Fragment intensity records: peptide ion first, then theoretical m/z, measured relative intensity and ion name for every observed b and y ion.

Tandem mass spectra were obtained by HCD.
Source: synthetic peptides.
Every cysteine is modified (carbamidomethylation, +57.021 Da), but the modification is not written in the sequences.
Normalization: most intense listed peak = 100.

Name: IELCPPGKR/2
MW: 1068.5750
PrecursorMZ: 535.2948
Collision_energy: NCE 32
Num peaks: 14
175.119 8 y1
243.134 57 b2
277.674 13 y5^2
356.218 16 b3
357.689 9 y6^2
360.235 1 y3
414.231 9 y7^2
457.288 8 y4
478.753 7 y8^2
516.249 3 b4
554.341 100 y5
714.372 34 y6
827.456 44 y7
956.498 12 y8

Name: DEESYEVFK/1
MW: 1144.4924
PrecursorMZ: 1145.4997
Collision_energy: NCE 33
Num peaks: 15
147.113 34 y1
245.077 81 b2
294.181 100 y2
374.119 86 b3
393.250 80 y3
461.151 72 b4
522.292 56 y4
624.215 39 b5
685.356 30 y5
753.257 87 b6
772.388 29 y6
852.326 19 b7
901.430 13 y7
999.394 2 b8
1030.473 8 y8

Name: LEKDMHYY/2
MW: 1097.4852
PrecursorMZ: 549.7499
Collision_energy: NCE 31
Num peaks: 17
182.081 73 y1
243.134 63 b2
345.145 73 y2
371.229 4 b3
377.681 48 b6^2
428.687 54 y6^2
459.213 33 b7^2
482.203 36 y3
486.256 16 b4
493.208 26 y7^2
613.244 21 y4
617.296 6 b5
728.271 44 y5
754.355 80 b6
856.366 100 y6
917.419 7 b7
985.408 37 y7

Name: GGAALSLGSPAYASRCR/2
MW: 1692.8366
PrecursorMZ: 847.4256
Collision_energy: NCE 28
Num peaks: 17
175.119 71 y1
186.087 22 b3
257.124 100 b4
335.150 19 y2
370.208 23 b5
457.241 25 b6
562.767 52 y10^2
619.309 25 y11^2
662.825 16 y12^2
719.367 23 y13^2
754.886 55 y14^2
811.431 23 b10
818.915 17 y16^2
980.473 80 y8
1067.505 16 y9
1124.527 67 y10
1237.611 20 y11